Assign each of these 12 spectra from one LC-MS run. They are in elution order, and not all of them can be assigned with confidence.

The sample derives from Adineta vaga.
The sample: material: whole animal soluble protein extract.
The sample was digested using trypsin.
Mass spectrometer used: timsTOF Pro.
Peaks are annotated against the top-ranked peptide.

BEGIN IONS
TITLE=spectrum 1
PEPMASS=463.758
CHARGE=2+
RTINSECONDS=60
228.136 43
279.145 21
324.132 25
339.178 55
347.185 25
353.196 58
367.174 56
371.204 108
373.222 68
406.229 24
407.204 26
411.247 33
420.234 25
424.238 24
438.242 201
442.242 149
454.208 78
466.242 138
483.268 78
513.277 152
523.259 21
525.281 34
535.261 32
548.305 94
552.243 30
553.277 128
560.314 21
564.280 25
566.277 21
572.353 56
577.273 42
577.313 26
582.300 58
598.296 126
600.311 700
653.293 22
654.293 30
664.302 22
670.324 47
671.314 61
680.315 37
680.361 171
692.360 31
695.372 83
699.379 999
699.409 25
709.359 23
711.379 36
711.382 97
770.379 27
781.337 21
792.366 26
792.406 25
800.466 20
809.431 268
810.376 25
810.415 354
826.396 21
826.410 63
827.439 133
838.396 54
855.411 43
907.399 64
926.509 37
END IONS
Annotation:
y3+: 371.204
y4+: 442.242
y5+: 513.277
y6+: 600.311
y7+: 699.379
y8+: 827.439
b2+: 228.136
b7++: 347.185
y3-H2O+: 353.196
y6-H2O+: 582.300
y8-H2O+: 809.431
y8-NH3+: 810.415
parent+: 926.509
int SAAH: 367.174
Potential peptides:
* VQVSAAHSK | 0.99
Formula: C39H67N13O13
Theoretical neutral mass: 925.4981 Da
Bond coverage: 7 of 8
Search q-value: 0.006

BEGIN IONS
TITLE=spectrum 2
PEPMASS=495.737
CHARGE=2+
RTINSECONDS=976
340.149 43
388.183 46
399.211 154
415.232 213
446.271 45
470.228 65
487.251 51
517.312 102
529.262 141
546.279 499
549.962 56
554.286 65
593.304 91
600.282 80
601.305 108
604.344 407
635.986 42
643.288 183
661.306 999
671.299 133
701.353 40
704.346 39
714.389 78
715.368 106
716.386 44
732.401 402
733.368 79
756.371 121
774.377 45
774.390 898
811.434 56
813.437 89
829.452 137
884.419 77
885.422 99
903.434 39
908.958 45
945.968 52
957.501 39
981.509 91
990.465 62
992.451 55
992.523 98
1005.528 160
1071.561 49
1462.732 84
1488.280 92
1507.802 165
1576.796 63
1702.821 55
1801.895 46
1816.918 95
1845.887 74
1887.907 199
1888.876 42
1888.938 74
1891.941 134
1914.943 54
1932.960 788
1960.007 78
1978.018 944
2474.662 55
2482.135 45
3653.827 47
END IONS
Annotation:
y3+: 399.211
y4+: 546.279
y5+: 661.306
y6+: 774.390
y7+: 903.434
y7-H2O+: 885.422
parent+: 990.465
Potential peptides:
* SEIDFSHR | 0.95
Formula: C42H63N13O15
Theoretical neutral mass: 989.4567 Da
Bond coverage: 5 of 7
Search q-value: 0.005

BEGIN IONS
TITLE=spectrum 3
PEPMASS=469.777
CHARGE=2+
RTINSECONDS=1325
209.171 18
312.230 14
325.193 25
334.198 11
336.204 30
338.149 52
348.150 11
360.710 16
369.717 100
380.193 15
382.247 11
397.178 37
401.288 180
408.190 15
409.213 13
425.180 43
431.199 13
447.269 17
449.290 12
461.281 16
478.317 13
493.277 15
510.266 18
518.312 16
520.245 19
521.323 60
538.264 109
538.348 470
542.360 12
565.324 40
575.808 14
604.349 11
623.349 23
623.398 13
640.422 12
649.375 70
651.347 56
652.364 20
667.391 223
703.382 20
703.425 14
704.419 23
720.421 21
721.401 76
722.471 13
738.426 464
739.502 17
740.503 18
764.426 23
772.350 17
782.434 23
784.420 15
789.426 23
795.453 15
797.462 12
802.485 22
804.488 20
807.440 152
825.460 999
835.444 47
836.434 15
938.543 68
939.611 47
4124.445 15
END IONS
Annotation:
y3+: 401.288
y4+: 538.348
y5+: 667.391
y5++: 334.198
y6+: 738.426
y6++: 369.717
y7+: 825.460
b5+: 538.264
b6+: 651.347
b7+: 764.426
y4-NH3+: 521.323
y5-H2O+: 649.375
y5-H2O++: 325.193
y6-H2O+: 720.421
y6-NH3+: 721.401
y6-H2O++: 360.710
a5+: 510.266
a6+: 623.349
parent+: 938.543
int AEH: 338.149
int EHL: 380.193
int SAEH: 425.180
int EHLI: 493.277
Potential peptides:
* LSAEHLIR | 0.50
* ISAEHLIR | 0.50
Leucine and isoleucine cannot be told apart here.

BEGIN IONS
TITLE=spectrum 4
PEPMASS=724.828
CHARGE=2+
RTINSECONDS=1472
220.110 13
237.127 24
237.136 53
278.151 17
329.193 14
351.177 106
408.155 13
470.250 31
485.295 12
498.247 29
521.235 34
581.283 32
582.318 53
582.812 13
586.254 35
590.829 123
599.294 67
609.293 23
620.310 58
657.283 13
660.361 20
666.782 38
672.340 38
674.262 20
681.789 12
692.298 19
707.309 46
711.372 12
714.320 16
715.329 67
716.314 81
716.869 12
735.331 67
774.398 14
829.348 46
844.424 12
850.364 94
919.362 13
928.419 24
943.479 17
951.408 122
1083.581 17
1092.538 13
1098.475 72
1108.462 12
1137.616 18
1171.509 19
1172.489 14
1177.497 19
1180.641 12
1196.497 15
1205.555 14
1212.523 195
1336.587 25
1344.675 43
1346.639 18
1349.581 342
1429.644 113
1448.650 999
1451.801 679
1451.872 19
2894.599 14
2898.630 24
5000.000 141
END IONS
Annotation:
y7+: 850.364
y8+: 951.408
y9+: 1098.475
y10+: 1212.523
y11+: 1349.581
b2+: 237.136
b3+: 351.177
b4+: 498.247
b5+: 599.294
y11-NH3++: 666.782
b5-H2O+: 581.283
a4+: 470.250
parent-NH3++: 716.314
parent+: 1448.650
Potential peptides:
* VHNFTNDVSEMR | 0.65
* VHNFTDNVSEMR | 0.15
These differ by one swap of neighbours.

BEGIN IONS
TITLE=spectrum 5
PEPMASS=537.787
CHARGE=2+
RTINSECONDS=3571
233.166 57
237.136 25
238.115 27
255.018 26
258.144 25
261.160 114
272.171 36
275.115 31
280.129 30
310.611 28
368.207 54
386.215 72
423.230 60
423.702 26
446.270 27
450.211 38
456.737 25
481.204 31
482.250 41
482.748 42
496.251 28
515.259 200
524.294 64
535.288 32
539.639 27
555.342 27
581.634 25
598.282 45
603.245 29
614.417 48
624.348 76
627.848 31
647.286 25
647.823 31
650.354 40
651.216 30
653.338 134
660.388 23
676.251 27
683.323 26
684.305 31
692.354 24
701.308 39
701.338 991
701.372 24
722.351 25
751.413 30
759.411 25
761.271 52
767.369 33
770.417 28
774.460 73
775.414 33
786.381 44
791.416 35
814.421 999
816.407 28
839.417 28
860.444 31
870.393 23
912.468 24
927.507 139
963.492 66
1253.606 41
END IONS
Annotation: none
Potential peptides: no reliable match

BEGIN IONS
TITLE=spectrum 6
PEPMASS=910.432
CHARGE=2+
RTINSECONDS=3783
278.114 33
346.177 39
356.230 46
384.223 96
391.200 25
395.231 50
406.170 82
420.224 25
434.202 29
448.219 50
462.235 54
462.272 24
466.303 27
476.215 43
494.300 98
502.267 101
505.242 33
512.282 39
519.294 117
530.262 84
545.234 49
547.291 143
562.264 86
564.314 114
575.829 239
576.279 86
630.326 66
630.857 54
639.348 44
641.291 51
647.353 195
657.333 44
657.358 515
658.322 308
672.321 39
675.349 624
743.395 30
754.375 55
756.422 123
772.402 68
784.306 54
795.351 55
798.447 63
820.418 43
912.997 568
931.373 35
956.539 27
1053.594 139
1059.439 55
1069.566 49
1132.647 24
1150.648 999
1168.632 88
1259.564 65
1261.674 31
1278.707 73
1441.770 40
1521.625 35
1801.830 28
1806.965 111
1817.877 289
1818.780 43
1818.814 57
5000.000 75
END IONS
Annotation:
y6+: 784.306
y7+: 931.373
y8+: 1059.439
y10+: 1259.564
y13-H2O++: 795.351
b6-H2O+: 630.326
b7-H2O+: 743.395
Potential peptides:
* LVNYASIQFEDYSDR | 0.70

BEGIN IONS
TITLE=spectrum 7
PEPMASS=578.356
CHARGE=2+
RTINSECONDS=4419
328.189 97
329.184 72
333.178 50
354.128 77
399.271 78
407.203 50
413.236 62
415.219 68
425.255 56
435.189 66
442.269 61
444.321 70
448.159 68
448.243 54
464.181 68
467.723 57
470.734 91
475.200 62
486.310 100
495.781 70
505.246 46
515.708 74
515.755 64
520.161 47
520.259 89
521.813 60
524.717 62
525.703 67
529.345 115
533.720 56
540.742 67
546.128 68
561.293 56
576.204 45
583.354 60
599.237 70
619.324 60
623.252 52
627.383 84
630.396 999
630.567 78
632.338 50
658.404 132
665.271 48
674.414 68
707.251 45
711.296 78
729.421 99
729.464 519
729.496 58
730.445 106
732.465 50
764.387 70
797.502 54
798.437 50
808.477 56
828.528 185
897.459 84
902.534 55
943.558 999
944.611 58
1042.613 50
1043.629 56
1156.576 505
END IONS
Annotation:
y4+: 529.345
y5+: 630.396
y6+: 729.464
y7+: 828.528
y8+: 943.558
y9+: 1042.613
y9++: 521.813
b3+: 328.189
b6+: 627.383
int VTQ: 329.184
int DVVT: 415.219
int VTQL: 442.269
Potential peptides:
* IVDVVTQLLR | 0.90
Formula: C52H94N14O15
Theoretical neutral mass: 1154.7023 Da
Bond coverage: 6 of 9
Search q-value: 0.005

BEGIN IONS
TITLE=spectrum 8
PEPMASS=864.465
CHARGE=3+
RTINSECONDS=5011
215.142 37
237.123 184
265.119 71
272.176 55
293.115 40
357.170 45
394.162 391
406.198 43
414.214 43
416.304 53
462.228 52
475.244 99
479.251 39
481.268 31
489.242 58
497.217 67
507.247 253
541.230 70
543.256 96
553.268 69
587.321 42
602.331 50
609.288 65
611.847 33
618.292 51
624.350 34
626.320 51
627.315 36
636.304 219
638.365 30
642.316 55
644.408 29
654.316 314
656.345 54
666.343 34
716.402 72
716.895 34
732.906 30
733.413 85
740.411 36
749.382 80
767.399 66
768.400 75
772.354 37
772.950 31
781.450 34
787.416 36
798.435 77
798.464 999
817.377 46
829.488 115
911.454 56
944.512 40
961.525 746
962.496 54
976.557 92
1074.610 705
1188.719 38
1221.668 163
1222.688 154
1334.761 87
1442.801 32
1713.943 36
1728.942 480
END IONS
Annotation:
y5+: 636.304
y6+: 749.382
y8+: 961.525
y8++: 481.268
y19++: 1074.610
b5+: 541.230
b6+: 654.316
b7+: 767.399
b12++: 642.316
y5-H2O+: 618.292
y8-NH3+: 944.512
a6+: 626.320
int LIDM(ox): 489.242
Potential peptides:
* VDNDPLLRSDSAFVTVLIDM(ox)INK | 0.30

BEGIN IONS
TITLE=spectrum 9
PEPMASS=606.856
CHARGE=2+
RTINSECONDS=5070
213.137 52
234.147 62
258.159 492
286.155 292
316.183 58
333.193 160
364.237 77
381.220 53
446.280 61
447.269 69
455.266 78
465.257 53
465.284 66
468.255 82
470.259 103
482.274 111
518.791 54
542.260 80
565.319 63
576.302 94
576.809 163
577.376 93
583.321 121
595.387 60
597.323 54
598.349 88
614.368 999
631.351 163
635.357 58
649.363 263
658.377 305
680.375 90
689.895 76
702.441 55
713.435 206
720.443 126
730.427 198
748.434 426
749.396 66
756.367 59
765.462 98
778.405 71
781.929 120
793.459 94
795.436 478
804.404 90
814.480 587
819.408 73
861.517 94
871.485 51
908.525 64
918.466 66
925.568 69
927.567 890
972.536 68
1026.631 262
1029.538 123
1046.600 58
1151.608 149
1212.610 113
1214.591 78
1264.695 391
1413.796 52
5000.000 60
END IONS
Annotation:
y2+: 333.193
y3+: 446.280
y5+: 614.368
y6+: 713.435
y7+: 814.480
y8+: 927.567
y9+: 1026.631
b2+: 286.155
b4-H2O+: 482.274
a2+: 258.159
parent-NH3++: 598.349
Potential peptides:
* WVITVPAIWK | 0.90
Formula: C62H93N13O12
Theoretical neutral mass: 1211.7067 Da
Bond coverage: 7 of 9
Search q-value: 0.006

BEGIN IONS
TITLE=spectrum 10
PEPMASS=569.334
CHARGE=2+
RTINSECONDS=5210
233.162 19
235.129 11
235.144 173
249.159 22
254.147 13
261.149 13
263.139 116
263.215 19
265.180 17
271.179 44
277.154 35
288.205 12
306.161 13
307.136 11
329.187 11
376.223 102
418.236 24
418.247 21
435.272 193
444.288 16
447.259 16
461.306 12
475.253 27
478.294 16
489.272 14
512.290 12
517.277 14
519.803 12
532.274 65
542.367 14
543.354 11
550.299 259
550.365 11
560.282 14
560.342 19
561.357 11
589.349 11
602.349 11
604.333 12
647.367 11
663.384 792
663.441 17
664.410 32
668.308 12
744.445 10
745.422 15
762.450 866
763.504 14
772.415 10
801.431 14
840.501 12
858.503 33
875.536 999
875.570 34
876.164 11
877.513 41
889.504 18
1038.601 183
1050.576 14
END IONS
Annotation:
y2+: 288.205
y3+: 435.272
y4+: 550.299
y5+: 663.384
y6+: 762.450
y7+: 875.536
y8+: 1038.601
y8++: 519.803
b2+: 263.139
b3+: 376.223
y2-NH3+: 271.179
y3-NH3+: 418.247
y6-H2O+: 744.445
y6-NH3+: 745.422
y7-NH3+: 858.503
a2+: 235.144
int YL-CO: 249.159
int YL: 277.154
int VLDF: 475.253
int LDFL: 489.272
Potential peptides:
* VYLVLDFLR | 0.98
Formula: C56H88N12O13
Theoretical neutral mass: 1136.6594 Da
Bond coverage: 7 of 8
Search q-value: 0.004

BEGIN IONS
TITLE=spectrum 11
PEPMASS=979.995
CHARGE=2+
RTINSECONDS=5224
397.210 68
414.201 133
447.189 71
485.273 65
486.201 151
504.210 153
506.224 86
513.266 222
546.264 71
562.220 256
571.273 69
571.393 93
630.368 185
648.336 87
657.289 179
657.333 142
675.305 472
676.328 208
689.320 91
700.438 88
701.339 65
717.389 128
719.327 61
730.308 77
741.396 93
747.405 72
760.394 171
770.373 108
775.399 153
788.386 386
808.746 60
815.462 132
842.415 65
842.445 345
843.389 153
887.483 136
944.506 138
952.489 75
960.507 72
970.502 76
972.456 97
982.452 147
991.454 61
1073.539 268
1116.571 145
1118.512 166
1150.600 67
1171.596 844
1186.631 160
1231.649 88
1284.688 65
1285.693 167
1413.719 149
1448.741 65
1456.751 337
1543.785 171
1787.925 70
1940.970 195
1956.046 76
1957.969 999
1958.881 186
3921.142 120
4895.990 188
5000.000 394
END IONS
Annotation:
y6+: 717.389
y10+: 1171.596
y11+: 1284.688
y12+: 1413.719
b5+: 546.264
b6+: 675.305
b7+: 788.386
b4-H2O+: 397.210
b6-H2O+: 657.289
b7-H2O+: 770.373
b9-H2O+: 982.452
a7+: 760.394
int VSME: 447.189
Potential peptides:
* IDVSMEIPDEIDLNSLR | 0.45
* LDVSMEIPDEIDLNSLR | 0.45
Leucine and isoleucine cannot be told apart here.

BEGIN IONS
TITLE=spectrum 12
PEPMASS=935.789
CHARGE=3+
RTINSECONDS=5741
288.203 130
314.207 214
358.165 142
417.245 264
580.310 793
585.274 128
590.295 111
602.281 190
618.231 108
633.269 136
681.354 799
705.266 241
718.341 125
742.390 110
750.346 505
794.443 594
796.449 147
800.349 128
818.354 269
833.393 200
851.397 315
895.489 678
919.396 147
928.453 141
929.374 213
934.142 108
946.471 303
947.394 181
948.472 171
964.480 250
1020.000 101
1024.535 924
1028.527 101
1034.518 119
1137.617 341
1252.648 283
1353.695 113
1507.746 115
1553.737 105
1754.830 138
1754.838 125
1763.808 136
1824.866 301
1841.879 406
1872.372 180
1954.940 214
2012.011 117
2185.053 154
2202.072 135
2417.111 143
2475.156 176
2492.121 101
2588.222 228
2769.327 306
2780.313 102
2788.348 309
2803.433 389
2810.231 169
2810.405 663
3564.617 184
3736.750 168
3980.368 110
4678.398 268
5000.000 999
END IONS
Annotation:
y15+: 1754.838
y16+: 1841.879
y17+: 1954.940
b8+: 851.397
b9+: 964.480
b6-H2O+: 633.269
b8-H2O+: 833.393
b9-H2O+: 946.471
Potential peptides:
* MM(ox)ASTILSLSQVGIHENNDEIPFDK | 0.40
* M(ox)MASTILSLSQVGIHENNDEIPFDK | 0.15
Too few site-determining ions to place the modification firmly.